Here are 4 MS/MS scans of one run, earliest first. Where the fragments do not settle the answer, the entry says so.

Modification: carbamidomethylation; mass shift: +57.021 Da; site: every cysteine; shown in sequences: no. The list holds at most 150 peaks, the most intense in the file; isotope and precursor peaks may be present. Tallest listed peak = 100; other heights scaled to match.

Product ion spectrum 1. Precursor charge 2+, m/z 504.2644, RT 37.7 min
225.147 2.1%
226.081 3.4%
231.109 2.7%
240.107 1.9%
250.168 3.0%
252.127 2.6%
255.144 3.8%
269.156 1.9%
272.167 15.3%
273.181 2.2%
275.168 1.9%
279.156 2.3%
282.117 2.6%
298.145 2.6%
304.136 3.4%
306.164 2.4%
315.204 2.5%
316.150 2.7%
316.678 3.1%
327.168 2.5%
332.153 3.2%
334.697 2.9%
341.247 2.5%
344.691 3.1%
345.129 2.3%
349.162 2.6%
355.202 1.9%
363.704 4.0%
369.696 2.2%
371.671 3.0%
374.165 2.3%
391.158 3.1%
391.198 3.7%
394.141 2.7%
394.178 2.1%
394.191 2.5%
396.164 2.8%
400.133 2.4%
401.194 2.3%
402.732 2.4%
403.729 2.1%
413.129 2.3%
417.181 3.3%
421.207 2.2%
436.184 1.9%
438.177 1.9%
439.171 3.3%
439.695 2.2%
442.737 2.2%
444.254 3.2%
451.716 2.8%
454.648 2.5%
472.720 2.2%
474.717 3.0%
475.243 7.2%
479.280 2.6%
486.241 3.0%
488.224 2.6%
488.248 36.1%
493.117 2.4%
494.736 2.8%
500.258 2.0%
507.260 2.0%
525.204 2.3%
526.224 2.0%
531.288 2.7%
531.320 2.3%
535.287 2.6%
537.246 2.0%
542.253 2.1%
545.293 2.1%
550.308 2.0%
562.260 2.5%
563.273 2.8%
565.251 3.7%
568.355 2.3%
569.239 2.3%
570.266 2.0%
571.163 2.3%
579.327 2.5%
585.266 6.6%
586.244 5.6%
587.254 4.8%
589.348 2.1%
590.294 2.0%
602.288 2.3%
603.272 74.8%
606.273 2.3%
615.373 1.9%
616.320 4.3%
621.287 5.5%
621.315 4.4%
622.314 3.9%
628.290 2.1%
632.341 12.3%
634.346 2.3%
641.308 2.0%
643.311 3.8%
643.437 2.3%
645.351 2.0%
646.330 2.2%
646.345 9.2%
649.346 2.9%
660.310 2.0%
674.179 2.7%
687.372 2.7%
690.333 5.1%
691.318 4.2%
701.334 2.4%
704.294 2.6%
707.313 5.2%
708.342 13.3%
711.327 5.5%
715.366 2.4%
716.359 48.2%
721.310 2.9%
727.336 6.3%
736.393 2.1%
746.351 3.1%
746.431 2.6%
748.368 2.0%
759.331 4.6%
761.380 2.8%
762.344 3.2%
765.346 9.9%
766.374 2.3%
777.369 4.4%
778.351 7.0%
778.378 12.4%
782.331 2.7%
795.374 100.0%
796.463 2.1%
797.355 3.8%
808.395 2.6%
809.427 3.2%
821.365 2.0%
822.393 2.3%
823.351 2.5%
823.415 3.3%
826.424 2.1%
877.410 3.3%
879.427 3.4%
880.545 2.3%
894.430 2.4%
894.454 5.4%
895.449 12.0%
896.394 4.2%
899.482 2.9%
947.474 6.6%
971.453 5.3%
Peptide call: IVSSFNANR
Match confidence: 75%
Marked peaks: int. VSSF at 421.207; int. SSFN at 436.184; y(5) at 621.315; y(6)-18 at 690.333; y(6)-17 at 691.318; y(6) at 708.342; y(7)-18 at 777.369; y(7)-17 at 778.351; y(7) at 795.374; y(8)-17 at 877.410; y(8) at 894.454

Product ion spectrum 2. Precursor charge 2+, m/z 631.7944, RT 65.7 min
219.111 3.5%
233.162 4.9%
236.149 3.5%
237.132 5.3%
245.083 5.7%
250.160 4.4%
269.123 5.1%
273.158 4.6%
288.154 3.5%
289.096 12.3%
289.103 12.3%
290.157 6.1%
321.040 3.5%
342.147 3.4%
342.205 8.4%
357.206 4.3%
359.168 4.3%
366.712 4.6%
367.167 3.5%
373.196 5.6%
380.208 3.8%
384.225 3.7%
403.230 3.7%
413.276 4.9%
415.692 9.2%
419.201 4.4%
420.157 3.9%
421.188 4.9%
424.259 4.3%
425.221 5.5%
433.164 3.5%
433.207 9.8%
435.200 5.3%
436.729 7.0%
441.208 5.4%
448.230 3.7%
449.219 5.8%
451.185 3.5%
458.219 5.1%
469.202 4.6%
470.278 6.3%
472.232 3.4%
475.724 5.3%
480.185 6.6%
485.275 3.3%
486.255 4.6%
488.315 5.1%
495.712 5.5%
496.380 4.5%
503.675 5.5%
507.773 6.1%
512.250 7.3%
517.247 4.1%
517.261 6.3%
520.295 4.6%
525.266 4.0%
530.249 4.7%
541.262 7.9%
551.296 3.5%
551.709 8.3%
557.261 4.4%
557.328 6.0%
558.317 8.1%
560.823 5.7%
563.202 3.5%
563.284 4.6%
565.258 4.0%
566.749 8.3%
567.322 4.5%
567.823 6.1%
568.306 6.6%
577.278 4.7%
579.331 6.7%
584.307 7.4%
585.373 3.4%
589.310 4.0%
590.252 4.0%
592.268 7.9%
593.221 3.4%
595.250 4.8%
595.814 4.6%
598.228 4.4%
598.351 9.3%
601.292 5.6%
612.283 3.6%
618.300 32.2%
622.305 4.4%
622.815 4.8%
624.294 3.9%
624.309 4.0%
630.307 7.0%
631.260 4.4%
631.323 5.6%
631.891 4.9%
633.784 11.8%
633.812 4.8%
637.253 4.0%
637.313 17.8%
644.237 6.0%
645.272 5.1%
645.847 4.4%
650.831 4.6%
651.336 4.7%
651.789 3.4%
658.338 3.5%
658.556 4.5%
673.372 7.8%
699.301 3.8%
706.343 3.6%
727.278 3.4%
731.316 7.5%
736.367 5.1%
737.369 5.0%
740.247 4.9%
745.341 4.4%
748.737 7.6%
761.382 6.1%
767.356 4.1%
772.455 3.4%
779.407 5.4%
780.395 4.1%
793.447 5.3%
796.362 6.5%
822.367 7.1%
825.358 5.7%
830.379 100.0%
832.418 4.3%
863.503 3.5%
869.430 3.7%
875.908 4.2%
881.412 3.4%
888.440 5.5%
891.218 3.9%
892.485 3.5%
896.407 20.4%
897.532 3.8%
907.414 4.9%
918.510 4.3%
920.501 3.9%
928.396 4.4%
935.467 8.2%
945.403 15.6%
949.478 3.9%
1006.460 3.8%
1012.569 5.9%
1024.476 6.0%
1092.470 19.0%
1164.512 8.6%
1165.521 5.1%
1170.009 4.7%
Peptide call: VAFDPDEWQR
Match confidence: 80%
Marked peaks: y(5)^2 at 367.167; y(6)^2 at 415.692; b(4) at 433.207; y(3)-17 at 472.232; b(5)-18 at 512.250; y(4) at 618.300; y(6) at 830.379; y(7) at 945.403; y(8) at 1092.470

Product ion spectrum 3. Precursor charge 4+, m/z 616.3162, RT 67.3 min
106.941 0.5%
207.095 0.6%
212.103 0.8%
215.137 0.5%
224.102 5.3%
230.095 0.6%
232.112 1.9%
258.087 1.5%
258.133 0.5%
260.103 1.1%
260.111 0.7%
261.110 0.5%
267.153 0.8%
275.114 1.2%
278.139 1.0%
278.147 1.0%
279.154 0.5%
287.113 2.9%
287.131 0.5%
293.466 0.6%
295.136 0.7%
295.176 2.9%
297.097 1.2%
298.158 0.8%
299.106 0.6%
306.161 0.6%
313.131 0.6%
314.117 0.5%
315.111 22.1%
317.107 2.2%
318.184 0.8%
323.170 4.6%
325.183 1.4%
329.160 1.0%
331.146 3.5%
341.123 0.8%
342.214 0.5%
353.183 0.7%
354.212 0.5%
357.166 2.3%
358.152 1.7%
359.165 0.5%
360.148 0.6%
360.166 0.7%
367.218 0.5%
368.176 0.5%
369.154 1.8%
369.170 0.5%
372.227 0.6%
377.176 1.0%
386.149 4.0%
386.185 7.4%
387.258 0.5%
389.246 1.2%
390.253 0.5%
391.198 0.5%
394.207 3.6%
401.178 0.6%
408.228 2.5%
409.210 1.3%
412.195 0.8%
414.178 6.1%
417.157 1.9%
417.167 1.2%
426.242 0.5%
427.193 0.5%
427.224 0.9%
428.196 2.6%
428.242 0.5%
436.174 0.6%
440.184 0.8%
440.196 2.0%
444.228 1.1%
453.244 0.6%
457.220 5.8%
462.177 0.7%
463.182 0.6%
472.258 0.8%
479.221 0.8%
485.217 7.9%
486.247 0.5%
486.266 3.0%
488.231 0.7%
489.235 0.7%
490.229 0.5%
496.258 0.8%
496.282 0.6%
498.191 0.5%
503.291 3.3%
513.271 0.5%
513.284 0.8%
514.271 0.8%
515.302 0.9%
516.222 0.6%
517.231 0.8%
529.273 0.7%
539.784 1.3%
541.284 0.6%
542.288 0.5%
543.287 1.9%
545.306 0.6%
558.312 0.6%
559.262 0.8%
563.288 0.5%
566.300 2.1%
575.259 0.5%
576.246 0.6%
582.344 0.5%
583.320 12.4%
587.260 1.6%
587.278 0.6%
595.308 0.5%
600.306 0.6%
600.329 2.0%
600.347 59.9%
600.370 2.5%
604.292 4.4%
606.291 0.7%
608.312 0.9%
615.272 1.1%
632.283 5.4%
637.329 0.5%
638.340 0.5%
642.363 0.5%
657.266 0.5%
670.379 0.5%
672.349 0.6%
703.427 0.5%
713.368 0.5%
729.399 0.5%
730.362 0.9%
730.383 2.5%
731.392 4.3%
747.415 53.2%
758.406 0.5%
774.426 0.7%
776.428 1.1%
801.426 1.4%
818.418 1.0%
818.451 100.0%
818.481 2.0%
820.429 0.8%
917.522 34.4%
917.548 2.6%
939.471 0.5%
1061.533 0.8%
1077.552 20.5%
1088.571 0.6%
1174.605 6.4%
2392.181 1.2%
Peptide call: unidentified
Part of the spectrum fits: GPCVAFPNLTR, 2+, precursor 616.32. Ions: b(3) at 315.111; b(4) at 414.178; b(5) at 485.217; y(4) at 503.291; y(5) at 600.347; b(6) at 632.283; y(6) at 747.415; y(7) at 818.451; y(8) at 917.522; y(9) at 1077.552; y(10) at 1174.605

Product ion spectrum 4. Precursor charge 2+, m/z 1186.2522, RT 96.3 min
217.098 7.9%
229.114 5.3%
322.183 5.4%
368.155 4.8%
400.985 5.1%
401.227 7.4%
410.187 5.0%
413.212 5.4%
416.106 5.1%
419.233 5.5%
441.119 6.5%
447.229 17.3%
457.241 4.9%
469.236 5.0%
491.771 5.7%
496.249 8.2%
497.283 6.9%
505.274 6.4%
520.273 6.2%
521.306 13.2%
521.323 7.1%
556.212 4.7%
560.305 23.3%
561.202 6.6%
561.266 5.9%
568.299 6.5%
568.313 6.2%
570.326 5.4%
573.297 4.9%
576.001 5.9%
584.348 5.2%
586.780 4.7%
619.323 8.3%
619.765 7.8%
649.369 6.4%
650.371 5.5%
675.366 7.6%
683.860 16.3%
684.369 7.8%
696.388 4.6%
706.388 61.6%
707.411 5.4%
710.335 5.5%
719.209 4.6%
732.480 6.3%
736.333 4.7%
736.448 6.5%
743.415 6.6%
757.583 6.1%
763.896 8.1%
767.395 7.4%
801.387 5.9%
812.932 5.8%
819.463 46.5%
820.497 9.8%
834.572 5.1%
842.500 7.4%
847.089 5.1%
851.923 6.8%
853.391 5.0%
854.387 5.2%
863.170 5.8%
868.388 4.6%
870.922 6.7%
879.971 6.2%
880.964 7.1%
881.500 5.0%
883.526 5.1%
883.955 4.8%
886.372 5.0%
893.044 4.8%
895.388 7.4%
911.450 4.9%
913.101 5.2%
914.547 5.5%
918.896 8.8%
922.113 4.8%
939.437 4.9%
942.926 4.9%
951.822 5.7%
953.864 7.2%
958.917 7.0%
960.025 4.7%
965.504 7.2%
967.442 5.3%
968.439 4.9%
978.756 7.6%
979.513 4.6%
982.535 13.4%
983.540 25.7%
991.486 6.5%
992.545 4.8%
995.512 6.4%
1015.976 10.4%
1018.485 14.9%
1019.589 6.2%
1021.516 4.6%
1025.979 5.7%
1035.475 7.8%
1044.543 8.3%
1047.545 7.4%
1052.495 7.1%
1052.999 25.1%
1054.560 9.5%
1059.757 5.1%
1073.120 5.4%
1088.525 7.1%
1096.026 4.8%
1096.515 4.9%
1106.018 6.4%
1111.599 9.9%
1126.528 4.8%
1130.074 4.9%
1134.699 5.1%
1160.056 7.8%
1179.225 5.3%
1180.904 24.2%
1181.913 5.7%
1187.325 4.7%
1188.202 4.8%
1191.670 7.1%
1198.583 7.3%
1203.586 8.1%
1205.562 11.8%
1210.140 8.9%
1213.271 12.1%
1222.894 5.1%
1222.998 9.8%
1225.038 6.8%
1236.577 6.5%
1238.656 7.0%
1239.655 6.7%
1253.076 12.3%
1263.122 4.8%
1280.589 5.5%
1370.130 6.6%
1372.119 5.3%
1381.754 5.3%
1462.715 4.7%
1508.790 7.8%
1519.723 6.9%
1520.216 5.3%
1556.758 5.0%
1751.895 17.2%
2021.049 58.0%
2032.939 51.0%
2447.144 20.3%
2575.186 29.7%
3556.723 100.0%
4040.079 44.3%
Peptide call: not identified

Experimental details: Sample organism: Schizosaccharomyces pombe 927. Anti-cMyc immunoprecipitation from mitochondria (Mg2+), short SDS-PAGE migration, Coomassie staining, in-gel trypsin digestion; nanoElute C18 Aurora column 100 min gradient, timsTOF Pro PASEF DDA, m/z 100-1700. Recorded for this sample: material: mitochondria; extract: anti-cMyc immunoprecipitate. enzyme=trypsin. Instrument = timsTOF Pro.